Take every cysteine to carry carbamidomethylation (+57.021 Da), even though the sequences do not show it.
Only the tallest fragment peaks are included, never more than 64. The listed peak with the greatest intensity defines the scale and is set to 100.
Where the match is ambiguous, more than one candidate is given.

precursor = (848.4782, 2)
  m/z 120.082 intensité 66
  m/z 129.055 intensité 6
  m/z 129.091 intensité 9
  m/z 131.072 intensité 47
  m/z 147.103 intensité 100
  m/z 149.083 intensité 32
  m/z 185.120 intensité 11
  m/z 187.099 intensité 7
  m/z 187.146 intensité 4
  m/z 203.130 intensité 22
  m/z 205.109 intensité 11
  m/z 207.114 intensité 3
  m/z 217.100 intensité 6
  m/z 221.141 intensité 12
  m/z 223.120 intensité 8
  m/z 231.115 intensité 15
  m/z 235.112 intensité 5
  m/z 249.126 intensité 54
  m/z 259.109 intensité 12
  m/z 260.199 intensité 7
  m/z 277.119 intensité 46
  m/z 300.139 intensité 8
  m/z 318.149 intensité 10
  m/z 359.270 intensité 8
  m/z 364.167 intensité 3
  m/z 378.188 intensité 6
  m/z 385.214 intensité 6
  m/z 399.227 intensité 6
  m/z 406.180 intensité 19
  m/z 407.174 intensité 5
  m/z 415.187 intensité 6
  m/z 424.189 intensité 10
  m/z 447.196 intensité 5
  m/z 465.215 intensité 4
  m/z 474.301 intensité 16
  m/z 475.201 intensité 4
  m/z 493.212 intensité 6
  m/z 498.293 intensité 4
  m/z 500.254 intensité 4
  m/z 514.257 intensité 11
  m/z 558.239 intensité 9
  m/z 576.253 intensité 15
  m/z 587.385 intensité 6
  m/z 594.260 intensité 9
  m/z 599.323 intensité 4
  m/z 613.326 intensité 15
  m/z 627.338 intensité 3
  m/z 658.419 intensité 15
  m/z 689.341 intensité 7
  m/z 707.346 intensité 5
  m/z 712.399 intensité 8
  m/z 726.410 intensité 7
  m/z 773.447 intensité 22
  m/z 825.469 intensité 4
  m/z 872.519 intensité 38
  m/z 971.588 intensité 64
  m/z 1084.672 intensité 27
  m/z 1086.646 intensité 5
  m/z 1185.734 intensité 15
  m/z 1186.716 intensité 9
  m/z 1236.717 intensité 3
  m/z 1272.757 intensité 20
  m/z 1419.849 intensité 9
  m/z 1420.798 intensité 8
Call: EFFSTIVVDAIDVLK [0.99]
PTMs: none | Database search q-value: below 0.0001 | From protein: DNA-dependent protein kinase catalytic subunit (PRKDC, P78527) | Location: 1838-1852 | Precursor neutral mass: 1694.942 Da | Order not shown by the fragments: E1-F2, L14-K15
Identified fragments:
mz,ion
120.082,imm F
207.114,int(FS-CO)
217.100,int(FS-H2O)
235.112,int(FS)
249.126,a2
259.109,b2-H2O
260.199,y2
277.119,b2
359.270,y3
385.214,int(VVDA)
399.227,int(VDAI)
406.180,b3-H2O
415.187,int(DAID)
424.189,b3
474.301,y4
493.212,b4-H2O
587.385,y5
594.260,b5-H2O
658.419,y6
707.346,b6-H2O
773.447,y7
872.519,y8
971.588,y9
1084.672,y10
1185.734,y11
1272.757,y12

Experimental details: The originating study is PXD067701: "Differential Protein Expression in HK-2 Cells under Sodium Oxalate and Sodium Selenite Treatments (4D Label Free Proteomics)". The origin of the sample is Homo sapiens. Sample details: strain: HK-2; material: cells. The sample was digested using trypsin. Instrument = Q Exactive; fragmentation = HCD.